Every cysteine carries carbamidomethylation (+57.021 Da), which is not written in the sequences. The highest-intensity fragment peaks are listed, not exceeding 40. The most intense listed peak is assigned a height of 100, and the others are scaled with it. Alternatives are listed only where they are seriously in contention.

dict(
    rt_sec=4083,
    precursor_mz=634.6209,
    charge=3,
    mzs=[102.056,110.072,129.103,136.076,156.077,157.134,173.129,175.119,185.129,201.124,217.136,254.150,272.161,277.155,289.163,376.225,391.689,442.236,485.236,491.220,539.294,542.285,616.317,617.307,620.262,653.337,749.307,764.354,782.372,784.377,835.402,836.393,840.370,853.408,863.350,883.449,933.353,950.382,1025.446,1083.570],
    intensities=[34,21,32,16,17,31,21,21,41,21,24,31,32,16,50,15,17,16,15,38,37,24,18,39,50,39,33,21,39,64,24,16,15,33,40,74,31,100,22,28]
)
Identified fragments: 102.056 (imm(E)) | 175.119 (y1) | 289.163 (y2) | 485.236 (b5) | 491.220 (y4) | 620.262 (y5) | 749.307 (y6) | 764.354 (b8-H2O) | 782.372 (b8) | 835.402 (b9-H2O) | 853.408 (b9) | 863.350 (y7) | 933.353 (y8-NH3) | 950.382 (y8)
Top hit: QLGEGPAEAVSNEESDNR
Probability correct: 0.99
Other possibilities: -
Calculated monoisotopic mass: 1900.8399 Da | Error: +0.5 ppm | Backbone bonds with an ion: 10 of 17 | Protein: Structural maintenance of chromosomes protein (SMC4, Q8AWB9) | Residues: 10-27

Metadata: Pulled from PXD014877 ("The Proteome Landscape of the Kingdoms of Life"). Recorded for this sample: organism: Gallus gallus; fraction: high-pH fraction 7. Digestion was done with trypsin. MS2 spectra: HCD, acquired on Q Exactive.